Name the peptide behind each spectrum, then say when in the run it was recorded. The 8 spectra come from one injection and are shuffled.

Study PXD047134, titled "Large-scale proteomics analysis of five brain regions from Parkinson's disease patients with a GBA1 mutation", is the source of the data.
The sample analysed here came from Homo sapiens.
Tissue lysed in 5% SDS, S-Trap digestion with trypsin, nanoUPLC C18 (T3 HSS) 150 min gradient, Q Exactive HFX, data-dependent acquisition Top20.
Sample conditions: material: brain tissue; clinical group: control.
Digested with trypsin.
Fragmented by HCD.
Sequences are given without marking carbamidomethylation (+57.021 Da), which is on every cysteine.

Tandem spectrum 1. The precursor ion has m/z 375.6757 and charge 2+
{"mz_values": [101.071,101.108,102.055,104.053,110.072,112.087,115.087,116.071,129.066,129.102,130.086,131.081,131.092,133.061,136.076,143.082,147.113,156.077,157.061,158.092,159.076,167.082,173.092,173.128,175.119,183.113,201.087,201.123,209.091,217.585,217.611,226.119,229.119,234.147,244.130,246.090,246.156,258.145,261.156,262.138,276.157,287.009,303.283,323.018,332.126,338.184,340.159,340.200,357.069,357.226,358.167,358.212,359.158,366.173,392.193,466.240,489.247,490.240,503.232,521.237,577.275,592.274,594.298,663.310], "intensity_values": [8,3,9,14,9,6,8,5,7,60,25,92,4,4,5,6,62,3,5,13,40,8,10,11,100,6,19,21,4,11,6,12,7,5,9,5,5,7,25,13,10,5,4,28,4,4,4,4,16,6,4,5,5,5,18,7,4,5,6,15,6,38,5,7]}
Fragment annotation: {"147.11": "y1 +K", "261.16": "y2 +N", "392.19": "y3 +M", "521.24": "y4 +E", "592.27": "y5 +A", "663.31": "y6 +A", "159.08": "b2 +SA", "359.16": "b4 +AE", "129.10": "y1-18", "130.09": "y1-17", "244.13": "y2-17", "503.23": "y4-18", "131.08": "a2", "332.13": "int. AEM", "101.11": "imm K", "102.06": "imm E", "104.05": "imm M"}
Top hit: SAAEMNK
Estimated confidence: 99%
Also possible: none
tR = 15.5 min

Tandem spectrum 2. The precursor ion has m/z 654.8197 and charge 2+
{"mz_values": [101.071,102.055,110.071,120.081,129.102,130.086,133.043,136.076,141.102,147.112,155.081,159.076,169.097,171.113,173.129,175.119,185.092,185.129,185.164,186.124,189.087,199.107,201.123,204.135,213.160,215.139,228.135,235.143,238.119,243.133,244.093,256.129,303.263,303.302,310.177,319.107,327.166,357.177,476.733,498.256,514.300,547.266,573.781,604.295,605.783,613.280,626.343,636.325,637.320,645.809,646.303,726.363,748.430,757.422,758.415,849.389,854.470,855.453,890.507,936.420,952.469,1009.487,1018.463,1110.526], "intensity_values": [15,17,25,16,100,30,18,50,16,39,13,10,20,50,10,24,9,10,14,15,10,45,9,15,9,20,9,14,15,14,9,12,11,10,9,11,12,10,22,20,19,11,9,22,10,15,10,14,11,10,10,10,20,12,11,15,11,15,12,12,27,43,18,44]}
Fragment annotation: {"147.11": "y1 +K", "310.18": "y2 +Y", "498.26": "y4 +TS", "613.28": "y5 +D", "726.36": "y6 +L", "952.47": "y8 +PE", "476.73": "y8^2", "1009.49": "y9 +G", "1110.53": "y10 +T", "604.30": "y11^2 +P", "199.11": "b2 +TP", "357.18": "b4 +TG", "129.10": "y1-18", "130.09": "y1-17", "171.11": "a2", "645.81": "precursor-18^2", "646.30": "precursor-17^2", "238.12": "int. PTG-18", "256.13": "int. PTG", "102.06": "imm E", "136.08": "imm Y"}
Top hit: TPTGPELDTSYK
Estimated confidence: 99%
Also possible: none
tR = 70.3 min

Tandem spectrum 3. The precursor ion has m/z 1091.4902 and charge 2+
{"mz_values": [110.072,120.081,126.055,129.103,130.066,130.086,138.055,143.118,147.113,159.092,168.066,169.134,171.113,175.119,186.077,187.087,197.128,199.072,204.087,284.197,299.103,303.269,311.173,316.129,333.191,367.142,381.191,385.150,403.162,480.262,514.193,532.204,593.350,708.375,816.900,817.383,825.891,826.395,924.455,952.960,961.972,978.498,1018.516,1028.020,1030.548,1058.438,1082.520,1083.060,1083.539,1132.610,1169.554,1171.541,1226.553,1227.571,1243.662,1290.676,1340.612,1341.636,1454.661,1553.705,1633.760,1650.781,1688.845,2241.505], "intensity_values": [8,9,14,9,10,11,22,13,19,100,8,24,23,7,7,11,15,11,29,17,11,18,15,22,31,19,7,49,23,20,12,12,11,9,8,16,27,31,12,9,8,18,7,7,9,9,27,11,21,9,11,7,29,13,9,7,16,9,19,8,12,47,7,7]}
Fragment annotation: {"147.11": "y1 +K", "333.19": "y2 +W", "480.26": "y3 +F", "593.35": "y4 +L", "708.38": "y5 +D", "924.46": "y7 +SE", "1082.52": "y9 +GT", "1169.55": "y10 +S", "1340.61": "y12 +NG", "1454.66": "y13 +N", "1553.71": "y14 +V", "1650.78": "y15 +P", "825.89": "y15^2", "403.16": "b3 +ESW", "532.20": "b4 +E", "129.10": "y1-18", "130.09": "y1-17", "1633.76": "y15-17", "816.90": "y15-18^2", "817.38": "y15-17^2", "199.07": "b2-18", "385.15": "b3-18", "514.19": "b4-18", "169.13": "int. PV-28", "197.13": "int. PV", "311.17": "int. PVN", "316.13": "int. WE", "120.08": "imm F", "159.09": "imm W", "826.40": "y15^2 isotope"}
Top hit: ESWEPVNNGSGTSEDLFWK
Estimated confidence: 99%
Also possible: none
tR = 147.3 min

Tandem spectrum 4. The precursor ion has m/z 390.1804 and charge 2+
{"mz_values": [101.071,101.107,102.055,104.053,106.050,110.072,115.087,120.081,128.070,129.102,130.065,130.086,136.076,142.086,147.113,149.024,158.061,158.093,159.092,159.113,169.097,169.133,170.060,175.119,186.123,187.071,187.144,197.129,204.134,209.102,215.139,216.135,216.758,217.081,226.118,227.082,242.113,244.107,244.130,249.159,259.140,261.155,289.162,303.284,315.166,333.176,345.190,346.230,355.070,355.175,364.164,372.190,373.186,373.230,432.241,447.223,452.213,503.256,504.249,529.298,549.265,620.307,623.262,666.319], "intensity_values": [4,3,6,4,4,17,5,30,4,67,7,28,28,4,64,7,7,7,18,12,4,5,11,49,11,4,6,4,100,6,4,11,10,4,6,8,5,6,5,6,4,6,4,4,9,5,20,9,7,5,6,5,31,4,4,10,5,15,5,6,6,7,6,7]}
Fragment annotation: {"147.11": "y1 +K", "204.13": "y2 +G", "364.16": "y3 +C", "623.26": "y5 +CV", "130.09": "y1-17", "186.12": "y2-18", "129.10": "a2", "101.11": "imm K"}
Top hit: GVCVCGK
Estimated confidence: 95%
Also possible: none
tR = 24.6 min

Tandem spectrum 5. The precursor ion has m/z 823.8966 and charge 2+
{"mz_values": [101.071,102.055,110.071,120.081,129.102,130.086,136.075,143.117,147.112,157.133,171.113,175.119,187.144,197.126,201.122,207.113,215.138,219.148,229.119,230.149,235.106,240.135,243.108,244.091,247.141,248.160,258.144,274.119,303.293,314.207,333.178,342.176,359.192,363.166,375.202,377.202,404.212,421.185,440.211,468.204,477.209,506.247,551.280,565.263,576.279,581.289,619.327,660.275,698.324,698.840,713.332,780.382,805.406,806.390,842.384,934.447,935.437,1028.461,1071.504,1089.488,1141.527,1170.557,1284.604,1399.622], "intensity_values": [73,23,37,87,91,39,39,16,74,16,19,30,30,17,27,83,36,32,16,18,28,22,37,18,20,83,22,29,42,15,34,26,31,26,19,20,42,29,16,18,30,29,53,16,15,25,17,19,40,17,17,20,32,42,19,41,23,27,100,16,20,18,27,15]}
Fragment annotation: {"147.11": "y1 +K", "248.16": "y2 +T", "377.20": "y3 +E", "506.25": "y4 +E", "619.33": "y5 +L", "805.41": "y6 +W", "934.45": "y7 +E", "1071.50": "y8 +H", "1170.56": "y9 +V", "1284.60": "y10 +N", "780.38": "y12^2 +FQ", "235.11": "b2 +SF", "363.17": "b3 +Q", "477.21": "b4 +N", "576.28": "b5 +V", "713.33": "b6 +H", "842.38": "b7 +E", "1028.46": "b8 +W", "1141.53": "b9 +L", "1399.62": "b11 +EE", "129.10": "y1-18", "130.09": "y1-17", "230.15": "y2-18", "359.19": "y3-18", "698.32": "y11-17^2", "207.11": "a2", "243.11": "int. QN", "342.18": "int. QNV", "101.07": "imm Q", "102.06": "imm E", "110.07": "imm H", "120.08": "imm F"}
Top hit: SFQNVHEWLEETK
Estimated confidence: 99%
Also possible: none
tR = 117.0 min

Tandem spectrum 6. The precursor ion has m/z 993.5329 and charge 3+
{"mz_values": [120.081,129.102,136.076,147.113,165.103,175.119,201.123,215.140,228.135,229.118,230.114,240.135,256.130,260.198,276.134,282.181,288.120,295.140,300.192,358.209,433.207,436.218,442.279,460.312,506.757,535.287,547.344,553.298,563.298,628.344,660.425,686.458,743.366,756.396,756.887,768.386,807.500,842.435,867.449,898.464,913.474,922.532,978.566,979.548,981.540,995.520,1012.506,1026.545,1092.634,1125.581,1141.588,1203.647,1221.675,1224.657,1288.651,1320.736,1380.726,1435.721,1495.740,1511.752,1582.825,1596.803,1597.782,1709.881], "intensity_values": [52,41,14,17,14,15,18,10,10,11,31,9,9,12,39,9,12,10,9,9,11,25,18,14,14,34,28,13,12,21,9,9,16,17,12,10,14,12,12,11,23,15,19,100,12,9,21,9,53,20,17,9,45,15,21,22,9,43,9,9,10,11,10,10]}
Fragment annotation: {"147.11": "y1 +K", "260.20": "y2 +I", "460.31": "y4 +TV", "547.34": "y5 +S", "660.43": "y6 +I", "807.50": "y7 +F", "922.53": "y8 +D", "979.55": "y9 +G", "1092.63": "y10 +L", "1221.68": "y11 +E", "1320.74": "y12 +V", "1582.83": "y14 +DF", "230.11": "b2 +TQ", "358.21": "b3 +K", "228.14": "b4^2 +P", "898.46": "b9", "1012.51": "b10 +N", "506.76": "b10^2", "1125.58": "b11 +I", "563.30": "b11^2", "1224.66": "b12 +V", "1511.75": "b15 +TAD", "756.40": "b15^2", "129.10": "y1-18", "1203.65": "y11-18", "201.12": "int. VT", "229.12": "int. VE", "288.12": "int. TAD", "433.21": "int. ADFV", "120.08": "imm F"}
Top hit: TQKPGESGINIVTADFVELGDFISTVIK
Estimated confidence: 99%
Also possible: none
tR = 165.4 min

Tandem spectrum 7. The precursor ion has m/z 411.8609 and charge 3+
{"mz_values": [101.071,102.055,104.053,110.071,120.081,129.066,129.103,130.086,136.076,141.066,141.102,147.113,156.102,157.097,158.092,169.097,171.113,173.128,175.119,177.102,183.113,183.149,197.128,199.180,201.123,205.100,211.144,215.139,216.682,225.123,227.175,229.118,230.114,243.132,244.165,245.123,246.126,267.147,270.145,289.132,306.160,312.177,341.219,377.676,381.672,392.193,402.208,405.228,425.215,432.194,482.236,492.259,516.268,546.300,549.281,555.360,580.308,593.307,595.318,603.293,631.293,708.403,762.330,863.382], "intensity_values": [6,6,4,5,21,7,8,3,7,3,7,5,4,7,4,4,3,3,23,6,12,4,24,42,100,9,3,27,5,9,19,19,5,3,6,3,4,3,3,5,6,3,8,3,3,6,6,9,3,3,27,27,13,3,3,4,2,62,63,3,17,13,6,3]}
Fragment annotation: {"175.12": "y1 +R", "312.18": "y2 +H", "516.27": "y4 +GF", "631.29": "y5 +D", "762.33": "y6 +M", "381.67": "y6^2", "863.38": "y7 +T", "432.19": "y7^2", "243.13": "b2 +EL", "158.09": "y1-17", "225.12": "b2-18", "102.06": "a1", "215.14": "a2", "230.11": "int. GAT", "104.05": "imm M", "110.07": "imm H", "120.08": "imm F"}
Top hit: ELGATMDGFHR
Estimated confidence: 99%
Also possible: none
tR = 76.7 min

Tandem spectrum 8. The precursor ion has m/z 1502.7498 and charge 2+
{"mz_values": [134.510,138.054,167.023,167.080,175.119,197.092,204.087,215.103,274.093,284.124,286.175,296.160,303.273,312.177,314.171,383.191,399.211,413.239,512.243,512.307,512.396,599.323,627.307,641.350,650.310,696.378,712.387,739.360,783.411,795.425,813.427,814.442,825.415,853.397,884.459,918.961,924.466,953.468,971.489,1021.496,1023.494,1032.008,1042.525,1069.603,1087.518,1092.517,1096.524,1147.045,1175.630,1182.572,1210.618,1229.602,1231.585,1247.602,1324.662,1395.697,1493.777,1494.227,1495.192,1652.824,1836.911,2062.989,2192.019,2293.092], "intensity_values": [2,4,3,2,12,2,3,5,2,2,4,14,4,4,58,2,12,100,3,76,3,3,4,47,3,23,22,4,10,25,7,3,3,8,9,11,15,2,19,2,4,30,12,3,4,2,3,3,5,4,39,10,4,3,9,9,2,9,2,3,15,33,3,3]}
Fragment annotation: {"175.12": "y1 +R", "312.18": "y2 +H", "399.21": "y3 +S", "599.32": "y5 +SL", "696.38": "y6 +P", "783.41": "y7 +S", "884.46": "y8 +T", "971.49": "y9 +S", "1042.53": "y10 +A", "1210.62": "y12 +PA", "1324.66": "y13 +N", "1395.70": "y14 +A", "1652.82": "y17 +GSI", "1836.91": "y19 +PS", "918.96": "y19^2", "1032.01": "y21^2 +PE", "1096.52": "y22^2 +E", "2293.09": "y23 +T", "1147.05": "y23^2", "1182.57": "y24^2 +A", "215.10": "b2 +[+42.0106]-AT", "314.17": "b3 +V", "413.24": "b4 +V", "512.31": "b5 +V", "641.35": "b6 +E", "712.39": "b7 +A", "813.43": "b8 +T", "953.47": "y9-18", "1023.49": "y21-17^2", "1087.52": "y22-18^2", "197.09": "b2-18", "296.16": "b3-18", "795.43": "b8-18", "924.47": "b9-18", "1247.60": "b12-18", "286.18": "a3", "1494.23": "precursor-17^2"}
Top hit: [+42.0106]-ATVVVEATEPEPSGSIANPAASTSPSLSHR
Estimated confidence: 99%
Also possible: none
tR = 131.8 min